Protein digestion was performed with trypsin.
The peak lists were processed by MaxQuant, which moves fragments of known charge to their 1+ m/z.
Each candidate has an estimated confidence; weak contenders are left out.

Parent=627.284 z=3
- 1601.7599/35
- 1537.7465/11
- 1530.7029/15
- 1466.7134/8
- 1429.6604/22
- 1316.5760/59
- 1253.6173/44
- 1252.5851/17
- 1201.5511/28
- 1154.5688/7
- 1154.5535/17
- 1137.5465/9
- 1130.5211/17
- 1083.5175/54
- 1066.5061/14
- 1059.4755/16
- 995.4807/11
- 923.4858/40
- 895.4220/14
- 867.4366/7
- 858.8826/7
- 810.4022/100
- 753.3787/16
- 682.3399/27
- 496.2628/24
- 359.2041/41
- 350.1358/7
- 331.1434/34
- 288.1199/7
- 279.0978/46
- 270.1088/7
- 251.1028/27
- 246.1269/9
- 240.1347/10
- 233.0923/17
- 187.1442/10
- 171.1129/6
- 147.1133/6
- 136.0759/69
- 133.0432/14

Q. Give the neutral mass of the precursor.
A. M = (m/z − 1.00728) × 3 = 1878.830 Da.

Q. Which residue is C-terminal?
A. It is lysine (K).

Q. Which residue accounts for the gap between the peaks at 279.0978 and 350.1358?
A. The residue matching the gap of 71.0380 is alanine (A), residue mass 71.0371.

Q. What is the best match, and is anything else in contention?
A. YDATIDAAEEHEM(ox)LQK (confidence 99%)

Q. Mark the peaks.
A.
imm Y	136.0759
y11	1316.5760
b2	279.0978
y14	1601.7599
y10	1201.5511
a2	251.1028
y12	1429.6604
y9	1130.5211
y11-64	1252.5851
y8	1059.4755
y13	1530.7029
y8-64	995.4807
y14-64	1537.7465
y10-64	1137.5465
y13-64	1466.7134
y15^2	858.8826
internal DAT	288.1199
b3	350.1358
internal DAT-18	270.1088
y1	147.1133

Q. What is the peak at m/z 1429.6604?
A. The peak at m/z 1429.6604 belongs to y12, i.e. the last 12 residues (IDAAEEHEMLQK), charge 1+.